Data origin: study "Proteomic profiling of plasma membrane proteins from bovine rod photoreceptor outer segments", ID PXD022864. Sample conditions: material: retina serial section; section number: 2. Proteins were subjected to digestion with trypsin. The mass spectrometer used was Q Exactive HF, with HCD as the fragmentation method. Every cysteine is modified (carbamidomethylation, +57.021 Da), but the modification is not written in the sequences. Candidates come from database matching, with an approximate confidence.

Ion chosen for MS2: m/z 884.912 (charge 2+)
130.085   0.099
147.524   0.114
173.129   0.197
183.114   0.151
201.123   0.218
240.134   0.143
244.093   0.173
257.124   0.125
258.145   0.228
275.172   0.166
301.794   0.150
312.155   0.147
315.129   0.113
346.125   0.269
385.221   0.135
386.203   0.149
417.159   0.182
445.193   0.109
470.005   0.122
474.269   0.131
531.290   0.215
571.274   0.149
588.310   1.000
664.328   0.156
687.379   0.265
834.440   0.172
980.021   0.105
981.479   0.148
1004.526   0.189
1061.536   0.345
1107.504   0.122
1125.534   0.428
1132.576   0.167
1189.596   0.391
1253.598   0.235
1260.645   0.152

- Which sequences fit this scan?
  #1 VTEDAGAGSM[Oxidation]FVGGAQQK, very strong, 99%

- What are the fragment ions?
  275.172 y(2), 474.269 y(4), 531.290 y(5), 588.310 y(6), 687.379 y(7), 834.440 y(8), 981.479 y(9), 1125.534 y(11), 1253.598 y(13), 201.123 b(2), 445.193 b(4), 130.085 y(1)-NH3, 258.145 y(2)-NH3, 385.221 y(3)-H2O, 386.203 y(3)-NH3, 1061.536 y(11)-CH4SO, 1132.576 y(12)-CH4SO, 1189.596 y(13)-CH4SO, 183.114 b(2)-H2O, 312.155 b(3)-H2O, 173.129 a(2), 244.093 internal DAG, 257.124 internal QQ, 315.129 internal DAGA, 346.125 internal TED, 417.159 internal TEDA

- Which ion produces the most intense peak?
  The peak at m/z 588.310 is assigned to y(6), which represents the last 6 residues (GGAQQK), charge 1+.

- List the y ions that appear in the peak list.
  y2, y4, y5, y6, y7, y8, y9, y11 and y13.

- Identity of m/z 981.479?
  Ion: y(9). m/z: 981.479. Corresponds to the last 9 residues (MFVGGAQQK), charge 1+.